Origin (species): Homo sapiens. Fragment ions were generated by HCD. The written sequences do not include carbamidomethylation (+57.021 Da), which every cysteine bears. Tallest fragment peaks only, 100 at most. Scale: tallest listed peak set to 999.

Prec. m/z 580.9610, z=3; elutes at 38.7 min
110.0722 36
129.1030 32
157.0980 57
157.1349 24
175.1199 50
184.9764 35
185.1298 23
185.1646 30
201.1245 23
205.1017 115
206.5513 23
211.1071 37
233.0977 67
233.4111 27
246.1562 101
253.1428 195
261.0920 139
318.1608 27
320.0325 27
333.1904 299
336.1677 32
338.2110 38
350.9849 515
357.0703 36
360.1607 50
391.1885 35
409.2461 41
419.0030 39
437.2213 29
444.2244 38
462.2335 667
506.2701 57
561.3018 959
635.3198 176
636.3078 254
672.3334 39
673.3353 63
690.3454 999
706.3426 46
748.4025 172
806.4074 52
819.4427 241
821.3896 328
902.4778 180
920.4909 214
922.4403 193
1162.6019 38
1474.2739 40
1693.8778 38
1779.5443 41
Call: PTHVAELATMEVESAR, very strong
Calculated monoisotopic mass: 1739.8512 Da
Intensity explained: 74%
Bonds covered: 12 of 15
Protein match: Sorting nexin-15 (SNX15, Q9NRS6)
Position in protein: 228-243
Protein's organism: Homo sapiens
Precursor neutral mass: 1739.861 Da
Residues whose order the peaks leave open: P1-H3, V4-A5
Labelled peaks: 175.1199 y1 | 246.1562 y2 | 333.1904 y3 | 462.2335 y4 | 561.3018 y5 | 690.3454 y6 | 821.3896 y7 | 922.4403 y8 | 336.1677 b3 | 506.2701 b5 | 635.3198 b6 | 318.1608 b6^2+ | 748.4025 b7 | 819.4427 b8 | 920.4909 b9 | 444.2244 y4-H2O | 672.3334 y6-H2O | 902.4778 b9-H2O | 157.1349 int LA-CO | 185.1298 int LA | 205.1017 int TM-CO | 233.0977 int TM | 261.0920 int ME | 360.1607 int MEV | 110.0722 imm H